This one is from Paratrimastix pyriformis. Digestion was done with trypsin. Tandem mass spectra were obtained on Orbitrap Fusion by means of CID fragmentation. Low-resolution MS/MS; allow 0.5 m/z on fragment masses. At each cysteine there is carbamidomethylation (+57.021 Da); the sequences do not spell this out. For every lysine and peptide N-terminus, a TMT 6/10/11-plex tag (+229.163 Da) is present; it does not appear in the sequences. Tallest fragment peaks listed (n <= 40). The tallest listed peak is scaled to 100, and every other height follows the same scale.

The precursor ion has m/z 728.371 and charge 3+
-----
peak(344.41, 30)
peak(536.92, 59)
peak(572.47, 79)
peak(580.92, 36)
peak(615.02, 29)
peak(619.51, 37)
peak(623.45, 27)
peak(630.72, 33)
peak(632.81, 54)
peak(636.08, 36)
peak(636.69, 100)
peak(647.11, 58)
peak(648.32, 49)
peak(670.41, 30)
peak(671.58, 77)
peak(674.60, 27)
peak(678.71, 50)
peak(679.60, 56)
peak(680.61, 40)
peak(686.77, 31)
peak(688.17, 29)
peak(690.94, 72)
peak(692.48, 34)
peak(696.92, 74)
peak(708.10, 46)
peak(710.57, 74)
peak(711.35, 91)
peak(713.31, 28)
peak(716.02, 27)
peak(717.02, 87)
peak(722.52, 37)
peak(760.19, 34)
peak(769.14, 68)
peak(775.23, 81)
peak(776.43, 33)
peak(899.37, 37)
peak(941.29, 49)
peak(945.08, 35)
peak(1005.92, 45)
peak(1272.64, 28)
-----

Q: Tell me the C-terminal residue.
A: Arginine, written R.

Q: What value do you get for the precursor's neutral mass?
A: Evaluating 3 × (m/z − 1.00728) gives 2182.091 Da.

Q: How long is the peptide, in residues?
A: It contains 17 residues.

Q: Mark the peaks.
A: y(6) 647.11, y(7) 775.23, y(16) 2+ 899.37, b(8) 2+ 572.47, b(9) 2+ 636.69, b(11) 2+ 769.14, b(15) 2+ 941.29, b(16) 3+ 670.41, b(7) 2+ or b(12) 3+ 536.92, precursor-H2O 3+ 722.52

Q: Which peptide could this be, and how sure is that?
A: {"RATQEQEAQHQAAMAQR": "99%"}

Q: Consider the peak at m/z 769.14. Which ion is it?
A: m/z 769.14 is labelled b(11) 2+, which refers to the first 11 residues (RATQEQEAQHQ), charge 2+.

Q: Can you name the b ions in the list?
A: b8, b9, b11, b15 and b16.